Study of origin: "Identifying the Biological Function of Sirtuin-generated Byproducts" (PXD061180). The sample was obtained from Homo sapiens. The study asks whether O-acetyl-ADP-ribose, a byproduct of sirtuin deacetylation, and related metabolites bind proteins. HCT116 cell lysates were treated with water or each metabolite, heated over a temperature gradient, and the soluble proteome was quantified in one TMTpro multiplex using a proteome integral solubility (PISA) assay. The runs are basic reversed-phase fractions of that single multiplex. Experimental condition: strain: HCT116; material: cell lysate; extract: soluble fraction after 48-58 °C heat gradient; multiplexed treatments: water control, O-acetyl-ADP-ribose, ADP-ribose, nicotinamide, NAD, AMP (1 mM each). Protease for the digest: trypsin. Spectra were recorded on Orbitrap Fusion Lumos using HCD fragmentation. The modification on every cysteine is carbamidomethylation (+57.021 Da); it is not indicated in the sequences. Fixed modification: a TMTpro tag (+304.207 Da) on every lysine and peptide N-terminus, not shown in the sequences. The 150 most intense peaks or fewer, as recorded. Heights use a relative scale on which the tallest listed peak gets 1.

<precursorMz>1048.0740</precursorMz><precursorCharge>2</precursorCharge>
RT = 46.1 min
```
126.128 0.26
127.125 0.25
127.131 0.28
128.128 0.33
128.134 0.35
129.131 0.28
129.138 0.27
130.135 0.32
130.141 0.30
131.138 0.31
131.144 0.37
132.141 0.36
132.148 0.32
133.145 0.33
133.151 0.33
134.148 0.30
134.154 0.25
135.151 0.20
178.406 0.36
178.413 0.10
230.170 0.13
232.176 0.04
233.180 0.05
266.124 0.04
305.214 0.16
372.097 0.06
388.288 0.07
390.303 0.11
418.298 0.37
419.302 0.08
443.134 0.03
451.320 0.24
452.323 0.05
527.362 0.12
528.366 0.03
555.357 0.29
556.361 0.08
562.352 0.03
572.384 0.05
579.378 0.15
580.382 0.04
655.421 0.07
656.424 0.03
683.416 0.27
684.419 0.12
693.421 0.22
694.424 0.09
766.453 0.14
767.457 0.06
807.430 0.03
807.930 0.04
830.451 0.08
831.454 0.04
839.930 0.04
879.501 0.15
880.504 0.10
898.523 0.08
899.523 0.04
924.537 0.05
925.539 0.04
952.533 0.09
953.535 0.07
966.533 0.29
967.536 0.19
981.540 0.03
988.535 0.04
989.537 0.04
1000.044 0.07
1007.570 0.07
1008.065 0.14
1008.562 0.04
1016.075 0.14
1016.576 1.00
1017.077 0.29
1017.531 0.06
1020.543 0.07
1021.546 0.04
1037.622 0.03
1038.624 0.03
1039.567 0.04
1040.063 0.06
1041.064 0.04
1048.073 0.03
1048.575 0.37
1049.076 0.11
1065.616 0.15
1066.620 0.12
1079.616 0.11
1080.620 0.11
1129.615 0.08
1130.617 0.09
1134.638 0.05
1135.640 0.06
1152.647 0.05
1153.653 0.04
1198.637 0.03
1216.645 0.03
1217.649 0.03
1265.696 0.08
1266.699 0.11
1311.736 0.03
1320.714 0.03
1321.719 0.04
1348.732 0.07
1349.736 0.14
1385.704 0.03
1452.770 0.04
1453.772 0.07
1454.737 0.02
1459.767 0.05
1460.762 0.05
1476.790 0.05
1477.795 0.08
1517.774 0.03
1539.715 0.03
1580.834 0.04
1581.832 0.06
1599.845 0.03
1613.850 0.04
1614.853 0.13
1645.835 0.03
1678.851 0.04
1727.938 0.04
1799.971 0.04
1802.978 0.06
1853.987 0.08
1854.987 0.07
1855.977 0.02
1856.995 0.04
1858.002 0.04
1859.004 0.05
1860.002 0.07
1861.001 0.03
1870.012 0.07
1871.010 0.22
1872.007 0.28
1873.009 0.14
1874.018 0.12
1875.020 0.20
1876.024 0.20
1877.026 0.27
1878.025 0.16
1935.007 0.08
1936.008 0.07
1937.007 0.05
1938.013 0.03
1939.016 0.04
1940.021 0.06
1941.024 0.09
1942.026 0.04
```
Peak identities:
- 451.320: y1
- 579.378: y2
- 693.421: y3
- 879.501: y4
- 966.533: y5
- 1079.616: y6
- 1265.696: y7
- 418.298: b1
- 555.357: b2
- 683.416: b3
- 830.451: b4
- 1129.615: b6
- 1216.645: b7
- 562.352: y2-NH3
- 1348.732: y8-CH4SO
- 1476.790: y9-CH4SO
- 1613.850: y10-CH4SO
- 766.453: b4-CH4SO
- 952.533: b5-CH4SO
- 1065.616: b6-CH4SO
- 1152.647: b7-CH4SO
- 1198.637: b7-H2O
- 1385.704: b8-NH3
- 1452.770: b9-CH4SO
- 1580.834: b10-CH4SO
- 390.303: a1
- 527.362: a2
- 655.421: a3
- 1016.075: precursor-CH4SO 2+
- 1039.567: precursor-NH3 2+
- 1048.073: precursor 2+
- 305.214: intact tag
- 126.128: reporter
- 127.125: reporter
- 127.131: reporter
- 128.128: reporter
- 128.134: reporter
- 129.131: reporter
- 129.138: reporter
- 130.135: reporter
- 130.141: reporter
- 131.138: reporter
- 131.144: reporter
- 132.141: reporter
- 132.148: reporter
- 133.145: reporter
- 133.151: reporter
- 134.148: reporter
- 134.154: reporter
- 135.151: reporter
- 419.302: b1 13C
- 452.323: y1 13C
- 528.366: a2 13C
- 556.361: b2 13C
- 580.382: y2 13C
- 656.424: a3 13C
- 684.419: b3 13C
- 694.424: y3 13C
- 767.457: b4-CH4SO 13C
- 831.454: b4 13C
- 880.504: y4 13C
- 953.535: b5-CH4SO 13C
- 967.536: y5 13C
- 1040.063: precursor-NH3 2+ 13C
- 1066.620: b6-CH4SO 13C
- 1080.620: y6 13C
- 1130.617: b6 13C
- 1153.653: b7-CH4SO 13C
- 1217.649: b7 13C
- 1266.699: y7 13C
- 1453.772: b9-CH4SO 13C
- 1477.795: y9-CH4SO 13C
- 1581.832: b10-CH4SO 13C
Call: LHQM[Oxidation]WLSWNQK
Probability: 0.99
PTMs: oxidation on M4
Calculated mass: 2094.1330 Da
Matched intensity: 61%
Cleavages seen: 10 of 10
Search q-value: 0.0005
Organism: Homo sapiens
Order not fixed by the main ion series: none